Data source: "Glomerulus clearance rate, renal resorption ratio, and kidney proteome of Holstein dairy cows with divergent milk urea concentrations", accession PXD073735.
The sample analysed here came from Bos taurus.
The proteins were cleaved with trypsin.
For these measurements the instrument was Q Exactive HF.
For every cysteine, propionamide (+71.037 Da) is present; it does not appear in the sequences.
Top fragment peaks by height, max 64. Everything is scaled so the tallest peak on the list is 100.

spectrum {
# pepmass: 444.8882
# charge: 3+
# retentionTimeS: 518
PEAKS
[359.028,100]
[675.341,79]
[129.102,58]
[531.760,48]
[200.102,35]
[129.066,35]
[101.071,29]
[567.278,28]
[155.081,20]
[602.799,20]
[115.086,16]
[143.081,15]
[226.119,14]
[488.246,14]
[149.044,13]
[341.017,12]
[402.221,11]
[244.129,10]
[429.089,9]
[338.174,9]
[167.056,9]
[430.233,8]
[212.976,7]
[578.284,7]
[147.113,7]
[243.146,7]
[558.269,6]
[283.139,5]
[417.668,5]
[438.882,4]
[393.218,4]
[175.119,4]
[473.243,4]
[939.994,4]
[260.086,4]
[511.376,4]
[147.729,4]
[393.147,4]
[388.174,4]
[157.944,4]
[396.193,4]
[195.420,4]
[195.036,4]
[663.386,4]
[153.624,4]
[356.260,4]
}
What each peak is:
ion	m/z
y1 +R	175.12
y6	578.28
y7 +P	675.34
y7^2	338.17
y8^2 +K	402.22
y10^2 +GD	488.25
y11^2 +S	531.76
y12^2 +A	567.28
y13^2 +A	602.80
b2 +GA	129.07
b3 +A	200.10
y5-H2O	473.24
y8-H2O^2	393.22
y12-H2O^2	558.27
a2	101.07
precursor-H2O^3	438.88
int AA-CO	115.09
int AA	143.08
int DK	244.13
int SGD	260.09
Candidates, best first:
#1 GAAASGDKPSASTGR: very strong, 99%
Formula: C52H89N19O22
Theoretical neutral mass: 1331.6430 Da
Precursor error: -0.1 ppm
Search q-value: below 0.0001
Protein: Large ribosomal subunit protein mL53 (MRPL53, Q2HJF1)
Protein positions: 98-112
Species: Bos taurus